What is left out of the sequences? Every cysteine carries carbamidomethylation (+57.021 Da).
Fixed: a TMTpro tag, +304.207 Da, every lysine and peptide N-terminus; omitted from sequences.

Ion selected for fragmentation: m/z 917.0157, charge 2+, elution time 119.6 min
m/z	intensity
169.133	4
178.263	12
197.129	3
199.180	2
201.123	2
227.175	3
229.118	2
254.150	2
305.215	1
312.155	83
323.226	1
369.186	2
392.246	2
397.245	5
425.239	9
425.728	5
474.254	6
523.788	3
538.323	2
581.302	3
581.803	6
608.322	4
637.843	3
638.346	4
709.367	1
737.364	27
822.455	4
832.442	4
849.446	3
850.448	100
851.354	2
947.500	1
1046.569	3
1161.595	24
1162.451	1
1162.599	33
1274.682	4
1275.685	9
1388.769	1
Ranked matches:
1. SSEELPVDIILASVG | very high
Modifications: only the fixed ones | Molecular formula: C75[13C]7H138N16[15N]2O28 | Calculated monoisotopic mass: 1832.0104 Da | Error: +3.5 ppm | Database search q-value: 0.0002
Annotated peaks:
392.246,b(1)
608.322,b(3)
737.364,b(4)
850.448,b(5)
947.500,b(6)
1046.569,b(7)
1161.595,b(8)
1274.682,b(9)
832.442,b(5)-H2O
709.367,a(4)
822.455,a(5)
169.133,int(PV-CO)
197.129,int(PV)
199.180,int(II-CO)
201.123,int(DI-CO)
227.175,int(II)
229.118,int(DI)
312.155,int(PVD)
425.239,int(LPVD)
538.323,int(PVDII)
305.215,tag ion
1162.599,b(8) isotope

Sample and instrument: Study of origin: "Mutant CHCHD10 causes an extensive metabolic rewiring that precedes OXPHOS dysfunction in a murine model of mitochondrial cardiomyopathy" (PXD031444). Sample species: Mus musculus. Recorded for this sample: material: heart. The digestion used trypsin. Instrument: Orbitrap Fusion Lumos, HCD.